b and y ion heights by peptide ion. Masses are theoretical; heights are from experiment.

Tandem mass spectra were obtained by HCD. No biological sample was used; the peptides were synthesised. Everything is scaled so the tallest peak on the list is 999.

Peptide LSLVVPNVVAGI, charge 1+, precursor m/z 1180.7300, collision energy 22
413.276	90 <b4>
512.344	110 <b5>
609.397	10 <b6>
669.393	999 <y7>
723.440	60 <b7>
768.461	120 <y8>
822.508	150 <b8>
867.530	20 <y9>
921.577	110 <b9>
992.614	90 <b10>
1049.635	30 <b11>

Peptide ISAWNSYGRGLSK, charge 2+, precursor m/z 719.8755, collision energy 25
234.145	333 <y2>
584.299	666 <y10^2+>
619.817	999 <y11^2+>
663.333	999 <y12^2+>
867.468	333 <y8>
981.511	666 <y9>

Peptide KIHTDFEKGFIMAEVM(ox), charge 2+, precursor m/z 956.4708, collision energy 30
166.053	983 <y1>
242.186	77 <b2>
265.122	999 <y2>
379.245	261 <b3>
394.164	108 <y3>
465.201	169 <y4>
480.293	108 <b4>
595.320	200 <b5>
596.242	138 <y5>
602.311	154 <b10^2+>
658.854	184 <b11^2+>
724.374	184 <b12^2+>
742.388	154 <b6>
759.892	307 <b13^2+>
824.414	815 <b14^2+>
835.881	154 <y14^2+>
871.431	246 <b7>
873.948	553 <b15^2+>
999.526	169 <b8>
1041.511	61 <y9>
1056.547	92 <b9>
1203.616	215 <b10>
1316.700	200 <b11>
1447.740	92 <b12>

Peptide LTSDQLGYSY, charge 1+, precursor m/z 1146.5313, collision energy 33
215.139	430 <b2>
269.113	270 <y2>
417.198	519 <b4>
432.177	819 <y3>
545.257	999 <b5>
602.282	410 <y5>
658.341	320 <b6>
715.362	240 <b7>
878.425	140 <b8>

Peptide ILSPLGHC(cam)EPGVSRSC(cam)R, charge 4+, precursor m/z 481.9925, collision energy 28
227.175	120 <b2>
314.207	20 <b3>
448.868	60 <y11^3+>
459.732	160 <y8^2+>
467.875	90 <y12^3+>
505.570	70 <y13^3+>
524.254	20 <y9^2+>
537.921	500 <y14^3+>
566.931	999 <y15^3+>
604.269	150 <y10^2+>
604.626	120 <y16^3+>
672.798	110 <y11^2+>
701.309	300 <y12^2+>
757.851	120 <y13^2+>
806.378	70 <y14^2+>

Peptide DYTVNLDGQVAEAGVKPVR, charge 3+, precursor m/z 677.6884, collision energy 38
175.119	222 <y1>
279.098	444 <b2>
363.735	86 <y7^2+>
371.240	370 <y3>
380.145	259 <b3>
463.775	74 <y9^2+>
499.335	197 <y4>
513.309	99 <y10^2+>
598.404	25 <y5>
605.849	111 <y12^2+>
655.425	395 <y6>
663.362	99 <y13^2+>
726.462	542 <y7>
776.926	74 <y15^2+>
855.505	456 <y8>
926.542	999 <y9>
1025.610	395 <y10>
1210.690	210 <y12>
1325.717	173 <y13>

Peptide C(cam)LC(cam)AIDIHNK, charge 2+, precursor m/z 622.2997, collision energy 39
147.113	356 <y1>
261.156	698 <y2>
274.122	684 <b2>
398.215	999 <y3>
434.153	465 <b3>
505.190	55 <b4>
511.299	383 <y4>
626.326	329 <y5>
739.410	233 <y6>
810.447	178 <y7>
970.477	219 <y8>